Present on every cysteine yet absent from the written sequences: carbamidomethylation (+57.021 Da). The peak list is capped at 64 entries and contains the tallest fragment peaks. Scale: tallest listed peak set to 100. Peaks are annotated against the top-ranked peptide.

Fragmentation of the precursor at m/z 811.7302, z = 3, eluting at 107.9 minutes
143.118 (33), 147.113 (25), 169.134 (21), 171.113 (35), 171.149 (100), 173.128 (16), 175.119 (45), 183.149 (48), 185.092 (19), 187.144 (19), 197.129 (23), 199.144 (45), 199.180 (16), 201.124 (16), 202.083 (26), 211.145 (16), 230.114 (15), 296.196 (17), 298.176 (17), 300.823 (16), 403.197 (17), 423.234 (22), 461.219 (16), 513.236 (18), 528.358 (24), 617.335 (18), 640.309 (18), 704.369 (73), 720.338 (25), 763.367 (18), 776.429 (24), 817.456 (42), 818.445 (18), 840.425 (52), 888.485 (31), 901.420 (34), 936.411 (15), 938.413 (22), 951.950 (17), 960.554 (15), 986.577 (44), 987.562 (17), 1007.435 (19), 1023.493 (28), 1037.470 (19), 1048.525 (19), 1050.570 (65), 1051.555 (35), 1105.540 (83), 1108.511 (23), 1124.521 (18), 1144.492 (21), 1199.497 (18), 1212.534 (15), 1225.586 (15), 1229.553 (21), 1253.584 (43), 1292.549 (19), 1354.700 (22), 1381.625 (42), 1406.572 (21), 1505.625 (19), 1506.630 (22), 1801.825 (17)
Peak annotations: y(1) +R = 175.119 | y(5) = 617.335 | y(6) +S = 704.369 | y(7) +L = 817.456 | y(8) +A = 888.485 | y(9) +C = 1048.525 | y(10) +G = 1105.540 | b(4) = 513.236 | b(11) = 1229.553 | y(18)-H2O 2+ = 951.950 | b(11)-NH3 = 1212.534
Best hit: FLHDPDATQGFVGCALSSNIQR
Conf.: probable, 90%
PTMs: only the fixed ones
Chemical formula: C105H161N31O34S
Calculated monoisotopic mass: 2432.1543 Da
Mass error: +5.9 ppm
Matched intensity: 22%
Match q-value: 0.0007
Protein match: Methanethiol oxidase (Selenbp1, Q8VIF7)
Position in protein: 255-276
Observed mass: 2432.169 Da
Order not shown by the fragments: F1-D4, P5-F11, S18-Q21

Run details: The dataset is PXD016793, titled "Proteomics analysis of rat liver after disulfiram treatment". The sample material stems from Rattus norvegicus. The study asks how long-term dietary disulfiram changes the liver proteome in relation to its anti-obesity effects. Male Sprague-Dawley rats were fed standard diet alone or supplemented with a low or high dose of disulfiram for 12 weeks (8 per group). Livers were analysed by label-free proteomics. enzyme=trypsin. Fragmentation was carried out by HCD, with Q Exactive as the instrument.